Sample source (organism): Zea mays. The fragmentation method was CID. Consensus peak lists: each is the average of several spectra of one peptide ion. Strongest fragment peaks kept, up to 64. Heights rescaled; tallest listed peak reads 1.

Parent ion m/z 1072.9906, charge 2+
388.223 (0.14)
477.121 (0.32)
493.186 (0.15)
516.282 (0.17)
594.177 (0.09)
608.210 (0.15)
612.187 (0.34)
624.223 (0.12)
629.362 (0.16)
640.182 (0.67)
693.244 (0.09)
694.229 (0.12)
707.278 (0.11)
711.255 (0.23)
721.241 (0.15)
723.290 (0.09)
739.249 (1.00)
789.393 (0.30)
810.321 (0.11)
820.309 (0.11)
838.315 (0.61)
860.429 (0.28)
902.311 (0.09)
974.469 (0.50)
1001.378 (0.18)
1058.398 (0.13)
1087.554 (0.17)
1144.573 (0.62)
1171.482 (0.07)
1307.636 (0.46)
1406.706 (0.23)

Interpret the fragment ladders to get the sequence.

The precursor, m/z 1072.9906 with charge state 2+, has neutral mass 2143.967 Da.

y series, C-terminal residue first, counted from water plus a proton (19.018):
y? 388.223: +369.205 = an open gap
y? 516.282: +128.059 = Q
y? 629.362: +113.080 = L/I
y? 789.393: +160.031 = a gap consistent with C + G
y? 860.429: +71.036 = A
y? 974.469: +114.040 = N
y? 1087.554: +113.085 = L/I
y? 1144.573: +57.019 = G
y? 1307.636: +163.063 = Y
y? 1406.706: +99.070 = V
Taking the last y ion from MH+ leaves 738.27 = an open gap

We read the b series from the N-terminus, starting from a proton (1.007):
b? 477.121: +476.114 = an open gap
b? 640.182: +163.061 = Y
b? 739.249: +99.067 = V
b? 838.315: +99.066 = V
b? 1001.378: +163.063 = Y
b? 1058.398: +57.020 = G
b? 1171.482: +113.084 = L/I

These singly charged ions give only part of the sequence: [gap 476.114]YVVYGLNA[gap 160.031]LQ[gap 369.205]. L = Leu or Ile.

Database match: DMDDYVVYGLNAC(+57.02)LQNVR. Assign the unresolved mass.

- DMDD: calculated 476.121, observed 476.114
- C(+57.02): calculated 160.031, observed 160.031
- NVR: calculated 369.212, observed 369.205
Calculated mass 2143.967 Da; observed 2143.967 Da.

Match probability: 99%
Interpreted peaks:
388.223 → y3
516.282 → y4
629.362 → y5
789.393 → y6
860.429 → y7
974.469 → y8
1087.554 → y9
1144.573 → y10
1307.636 → y11
1406.706 → y12
477.121 → b4
640.182 → b5
739.249 → b6
838.315 → b7
1001.378 → b8
1058.398 → b9
1171.482 → b10
721.241 → b6-H2O
820.309 → b7-H2O
612.187 → a5
711.255 → a6
810.321 → a7
493.186 → int DDYV